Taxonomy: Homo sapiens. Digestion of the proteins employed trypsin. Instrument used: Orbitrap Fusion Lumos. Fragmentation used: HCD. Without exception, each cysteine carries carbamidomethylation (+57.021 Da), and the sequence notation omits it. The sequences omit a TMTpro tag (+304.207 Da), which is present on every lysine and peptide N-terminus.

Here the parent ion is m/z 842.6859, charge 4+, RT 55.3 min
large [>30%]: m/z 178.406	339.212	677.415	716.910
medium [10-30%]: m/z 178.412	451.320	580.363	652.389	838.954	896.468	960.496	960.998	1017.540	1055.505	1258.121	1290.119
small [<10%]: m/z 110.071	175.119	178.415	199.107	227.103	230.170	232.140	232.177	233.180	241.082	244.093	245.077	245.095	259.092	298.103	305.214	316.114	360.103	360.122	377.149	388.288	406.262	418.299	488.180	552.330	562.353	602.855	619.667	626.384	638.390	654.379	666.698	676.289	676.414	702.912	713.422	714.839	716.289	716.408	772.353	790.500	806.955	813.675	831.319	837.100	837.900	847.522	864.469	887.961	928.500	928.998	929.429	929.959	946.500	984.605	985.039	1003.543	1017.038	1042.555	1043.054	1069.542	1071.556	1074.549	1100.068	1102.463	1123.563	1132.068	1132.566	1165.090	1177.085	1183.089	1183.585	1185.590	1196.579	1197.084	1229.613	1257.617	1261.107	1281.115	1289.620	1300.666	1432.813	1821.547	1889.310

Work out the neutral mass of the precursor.
Taking the proton mass 1.00728 off the m/z and then multiplying by 4 gives 3366.714 Da.

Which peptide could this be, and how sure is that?
#1 TTFPRPVTVEPM[Oxidation]DQLDDEEGLPEK, high

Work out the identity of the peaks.
* 677.415 = y3
* 716.910 = b10++
* 339.212 = y3++
* 451.320 = y1
* 960.998 = b14++ isotope
* 896.468 = b13++
* 580.363 = y2
* 960.496 = b14++
* 838.954 = b12++
* 652.389 = b9++
* 1017.540 = b15++ isotope
* 305.214 = tag ion
* 1074.549 = b16++
* 1432.813 = b10
* 602.855 = b8++
* 488.180 = int(PM[Oxidation]DQ)
* 847.522 = y5
* 360.122 = int(PM[Oxidation]D)
* 1017.038 = b15++
* 199.107 = int(EP-CO)
* 552.330 = b7++
* 1197.084 = b18++ isotope
* 1281.115 = b20-NH3++
* 1123.563 = b17-NH3++
* 1289.620 = b20++
* 1132.068 = b17++
* 316.114 = int(EEG)
* 245.095 = int(PM[Oxidation])
* 654.379 = b3
* 1261.107 = b19++
* 298.103 = int(EEG-H2O)
* 227.103 = int(EP)
* 241.082 = int(EE-H2O)
* 406.262 = b1
* 360.103 = int(DDE)
* 887.961 = b13-NH3++
* 790.500 = y4
* 245.077 = int(DE)
* 244.093 = int(DQ)
* 562.353 = y2-H2O
* 716.289 = int(PM[Oxidation]DQLD)
* 259.092 = int(EE)
* 837.900 = y12-NH3++
* 626.384 = a3
* 1196.579 = b18++

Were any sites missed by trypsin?
No missed cleavages.

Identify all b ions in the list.
b1, b3, b7, b8, b9, b10, b12, b13, b14, b15, b16, b17, b18, b19 and b20.

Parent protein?
Non-POU domain-containing octamer-binding protein (NONO, Q15233), residues 216 to 239.